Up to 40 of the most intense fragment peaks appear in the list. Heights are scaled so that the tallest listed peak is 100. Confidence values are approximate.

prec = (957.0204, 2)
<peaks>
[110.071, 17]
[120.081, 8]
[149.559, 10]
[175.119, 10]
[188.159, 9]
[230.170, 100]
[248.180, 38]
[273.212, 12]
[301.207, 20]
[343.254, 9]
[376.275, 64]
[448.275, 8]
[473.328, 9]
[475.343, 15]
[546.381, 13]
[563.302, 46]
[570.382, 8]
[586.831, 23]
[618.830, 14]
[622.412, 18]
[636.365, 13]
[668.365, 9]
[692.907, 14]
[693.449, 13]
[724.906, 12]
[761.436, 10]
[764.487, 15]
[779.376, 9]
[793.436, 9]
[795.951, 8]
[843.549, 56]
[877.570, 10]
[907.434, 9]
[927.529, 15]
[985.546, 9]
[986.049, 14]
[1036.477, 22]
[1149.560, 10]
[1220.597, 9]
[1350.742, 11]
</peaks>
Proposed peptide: [TMT6plex]-AFDSEQEIAAFVK[TMT6plex]
ID confidence: high, 99%
Modified residues: a TMT 6/10/11-plex tag on the N-terminus and a TMT 6/10/11-plex tag on K13
Molecular formula: C82[13C]8H139N17[15N]2O26
Measured neutral mass: 1912.026 Da
Stretches of unproven order: S4-E5
Peak annotations: 376.28 is y1+, 475.34 is y2+, 622.41 is y3+, 693.45 is y4+, 764.49 is y5+, 877.57 is y6+, 1350.74 is y10+, 301.21 is b1+, 448.28 is b2+, 563.30 is b3+, 779.38 is b5+, 907.43 is b6+, 1036.48 is b7+, 1149.56 is b8+, 1220.60 is b9+, 273.21 is a1+, 120.08 is immonium F, 230.17 is cleaved tag

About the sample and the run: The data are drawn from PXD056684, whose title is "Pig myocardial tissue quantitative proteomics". organism=Sus scrofa domesticus. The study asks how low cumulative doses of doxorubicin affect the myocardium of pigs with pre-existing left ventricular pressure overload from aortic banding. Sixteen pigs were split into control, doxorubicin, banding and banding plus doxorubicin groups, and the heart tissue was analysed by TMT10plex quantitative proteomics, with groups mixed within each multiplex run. Sample details: strain: Large White; material: myocardial tissue. Digested with trypsin. The spectra come from Orbitrap Fusion, and fragmentation was by HCD.